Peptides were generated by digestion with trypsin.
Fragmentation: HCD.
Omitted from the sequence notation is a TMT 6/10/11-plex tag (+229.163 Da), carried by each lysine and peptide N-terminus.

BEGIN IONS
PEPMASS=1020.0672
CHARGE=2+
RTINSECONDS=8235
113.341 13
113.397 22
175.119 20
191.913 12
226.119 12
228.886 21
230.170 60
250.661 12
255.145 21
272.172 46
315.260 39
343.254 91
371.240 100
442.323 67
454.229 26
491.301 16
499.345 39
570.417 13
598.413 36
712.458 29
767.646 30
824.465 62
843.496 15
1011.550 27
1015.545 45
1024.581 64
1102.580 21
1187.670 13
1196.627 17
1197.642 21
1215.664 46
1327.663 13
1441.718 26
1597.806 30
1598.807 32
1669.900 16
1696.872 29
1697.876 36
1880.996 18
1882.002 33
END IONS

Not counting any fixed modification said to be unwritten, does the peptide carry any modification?
No modifications to list.

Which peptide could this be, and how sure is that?
IVGVNMGDSIPQIDVPR - 0.99

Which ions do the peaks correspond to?
y1: 175.119
internal PQ: 226.119
intact tag: 230.170
y2-NH3: 255.145
y2: 272.172
a1: 315.260
b1: 343.254
y3: 371.240
b2: 442.323
internal PQID: 454.229
b3: 499.345
a4: 570.417
b4: 598.413
b5: 712.458
y7: 824.465
b6: 843.496
precursor-NH3^2: 1011.550
b8: 1015.545
y9: 1024.581
b9: 1102.580
a10: 1187.670
y11: 1196.627
b10-H2O: 1197.642
b10: 1215.664
y12: 1327.663
y13: 1441.718
y15: 1597.806
y15 13C: 1598.807
y16: 1696.872
y16 13C: 1697.876

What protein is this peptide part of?
Aryl-alcohol dehydrogenase (BWR10_13190, A0A171J5S6), residues 306 to 322.

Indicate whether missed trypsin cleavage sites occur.
None present.